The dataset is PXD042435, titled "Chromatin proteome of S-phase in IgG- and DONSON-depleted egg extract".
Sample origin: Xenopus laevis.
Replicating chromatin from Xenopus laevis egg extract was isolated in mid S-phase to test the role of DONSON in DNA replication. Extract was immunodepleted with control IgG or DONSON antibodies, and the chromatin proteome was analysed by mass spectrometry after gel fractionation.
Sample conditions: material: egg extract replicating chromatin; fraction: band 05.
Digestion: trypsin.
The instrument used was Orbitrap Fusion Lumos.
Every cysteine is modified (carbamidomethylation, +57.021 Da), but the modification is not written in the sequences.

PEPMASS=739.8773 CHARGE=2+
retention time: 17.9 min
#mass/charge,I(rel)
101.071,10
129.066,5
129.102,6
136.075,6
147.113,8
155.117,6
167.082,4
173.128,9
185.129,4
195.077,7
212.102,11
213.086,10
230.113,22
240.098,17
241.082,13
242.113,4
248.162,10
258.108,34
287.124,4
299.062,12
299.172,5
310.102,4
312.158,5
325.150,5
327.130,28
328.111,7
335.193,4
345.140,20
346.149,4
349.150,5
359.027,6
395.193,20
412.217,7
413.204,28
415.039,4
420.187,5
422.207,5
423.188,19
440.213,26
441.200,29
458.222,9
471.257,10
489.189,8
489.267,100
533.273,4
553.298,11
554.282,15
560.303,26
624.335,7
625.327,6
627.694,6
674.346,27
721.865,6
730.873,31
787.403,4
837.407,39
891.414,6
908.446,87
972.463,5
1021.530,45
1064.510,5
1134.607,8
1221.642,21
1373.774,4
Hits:
* QESIIAYNAPGSTK - 99%
Mods: none
Calculated monoisotopic mass: 1477.7413 Da
Precursor mass error: -0.8 ppm
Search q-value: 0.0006
Measured neutral mass: 1477.740 Da
Ion assignments:
a1	101.071
y1-H2O	129.102
immonium Y	136.075
y1	147.113
IA internal	185.129
a2	230.113
b2-H2O	240.098
b2-NH3	241.082
PGS internal	242.113
y2	248.162
b2	258.108
b3-H2O	327.130
b3-NH3	328.111
y3	335.193
b3	345.140
AYN internal	349.150
AYNA internal	420.187
b4-H2O	440.213
b4-NH3	441.200
b4	458.222
y5-H2O	471.257
y5	489.267
b5-H2O	553.298
b5-NH3	554.282
y6	560.303
b6-H2O	624.335
y7	674.346
prec-H2O^2	730.873
b7-H2O	787.403
y8	837.407
y9-NH3	891.414
y9	908.446
y10	1021.530
y11	1134.607
y12	1221.642